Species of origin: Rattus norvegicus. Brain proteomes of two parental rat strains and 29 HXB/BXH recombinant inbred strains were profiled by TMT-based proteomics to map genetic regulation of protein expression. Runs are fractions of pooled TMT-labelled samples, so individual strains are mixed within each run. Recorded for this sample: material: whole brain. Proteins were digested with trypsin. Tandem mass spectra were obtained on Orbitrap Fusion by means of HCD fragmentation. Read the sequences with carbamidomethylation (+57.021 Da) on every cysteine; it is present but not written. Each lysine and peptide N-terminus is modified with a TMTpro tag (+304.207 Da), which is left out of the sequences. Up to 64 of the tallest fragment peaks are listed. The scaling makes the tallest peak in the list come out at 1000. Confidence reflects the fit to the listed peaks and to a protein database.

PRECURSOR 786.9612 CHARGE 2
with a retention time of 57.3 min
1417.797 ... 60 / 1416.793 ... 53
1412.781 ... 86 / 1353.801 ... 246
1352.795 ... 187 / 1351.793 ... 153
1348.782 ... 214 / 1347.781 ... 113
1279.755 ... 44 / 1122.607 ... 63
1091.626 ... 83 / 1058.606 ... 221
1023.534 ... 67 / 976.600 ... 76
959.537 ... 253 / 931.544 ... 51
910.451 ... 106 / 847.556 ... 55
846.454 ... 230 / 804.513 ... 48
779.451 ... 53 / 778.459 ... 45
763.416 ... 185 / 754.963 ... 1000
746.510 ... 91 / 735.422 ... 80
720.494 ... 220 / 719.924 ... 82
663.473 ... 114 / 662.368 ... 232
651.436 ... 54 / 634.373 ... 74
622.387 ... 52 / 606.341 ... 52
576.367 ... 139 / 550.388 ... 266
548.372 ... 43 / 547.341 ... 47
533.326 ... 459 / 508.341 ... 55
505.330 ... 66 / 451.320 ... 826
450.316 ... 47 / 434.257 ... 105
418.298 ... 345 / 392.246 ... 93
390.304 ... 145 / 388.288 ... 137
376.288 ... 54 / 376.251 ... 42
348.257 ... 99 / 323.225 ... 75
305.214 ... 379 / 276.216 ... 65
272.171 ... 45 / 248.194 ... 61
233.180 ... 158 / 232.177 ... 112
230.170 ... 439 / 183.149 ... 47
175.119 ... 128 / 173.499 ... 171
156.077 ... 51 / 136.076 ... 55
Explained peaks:
y1: 451.32
y2: 550.39
y3: 663.47
b1: 418.30
b2: 533.33
b3: 662.37
b4: 763.42
b5: 910.45
b6: 1023.53
b7: 1122.61
y4-CH4SO: 746.51
y5-CH4SO: 847.56
y6-CH4SO: 976.60
y7-CH4SO: 1091.63
b5-CH4SO: 846.45
b6-CH4SO: 959.54
b7-CH4SO: 1058.61
a1: 390.30
a2: 505.33
a3: 634.37
a4: 735.42
prec-CH4SO(2+): 754.96
intact tag: 305.21
Top hit: LDETM[Oxidation]LVK
Posterior probability: 99%
Modified residues: oxidation on M5
Molecular formula: C57[13C]14H123N11[15N]4O21S
Calculated mass: 1571.9090 Da
Precursor error: -0.7 ppm
Matched intensity: 57%
Bonds covered: 7 of 7
Order not fixed by the main ion series: none